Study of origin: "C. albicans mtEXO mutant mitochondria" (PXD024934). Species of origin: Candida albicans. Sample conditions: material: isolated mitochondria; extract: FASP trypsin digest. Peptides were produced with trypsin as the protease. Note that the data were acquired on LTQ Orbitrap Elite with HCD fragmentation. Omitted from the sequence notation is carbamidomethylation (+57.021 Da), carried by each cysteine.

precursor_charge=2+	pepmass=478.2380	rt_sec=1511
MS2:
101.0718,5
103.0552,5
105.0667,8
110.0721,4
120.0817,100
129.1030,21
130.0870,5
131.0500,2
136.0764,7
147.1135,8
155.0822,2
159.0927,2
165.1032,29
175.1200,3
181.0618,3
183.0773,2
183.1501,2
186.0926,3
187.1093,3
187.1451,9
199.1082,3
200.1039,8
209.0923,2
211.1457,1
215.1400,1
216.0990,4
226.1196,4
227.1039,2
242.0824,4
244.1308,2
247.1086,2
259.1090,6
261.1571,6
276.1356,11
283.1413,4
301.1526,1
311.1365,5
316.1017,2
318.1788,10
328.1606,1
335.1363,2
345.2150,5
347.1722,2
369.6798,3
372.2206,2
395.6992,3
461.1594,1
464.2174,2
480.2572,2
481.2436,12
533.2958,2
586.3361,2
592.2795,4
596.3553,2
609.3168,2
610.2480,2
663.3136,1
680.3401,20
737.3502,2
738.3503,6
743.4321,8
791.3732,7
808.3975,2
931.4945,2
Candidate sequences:
1) FQAQYGNK - secure, 99%
Modifications: none
Molecular formula: C43H62N12O13
Theoretical neutral mass: 954.4559 Da
Precursor mass error: +5.8 ppm
Share of listed intensity explained: 61%
Taxon: Candida albicans
Identified fragments: 101.0718 imm Q; 120.0817 imm F; 129.1030 y_1-18; 130.0870 y_1-17; 136.0764 imm Y; 147.1135 y_1; 200.1039 internal-QA; 244.1308 y_2-17; 259.1090 b_2-17; 261.1571 y_2; 276.1356 b_2; 301.1526 y_3-17; 318.1788 y_3; 328.1606 internal-QAQ; 335.1363 internal-YGN; 347.1722 b_3; 464.2174 y_4-17; 481.2436 y_4; 592.2795 y_5-17; 663.3136 y_6-17; 680.3401 y_6; 791.3732 y_7-17; 808.3975 y_7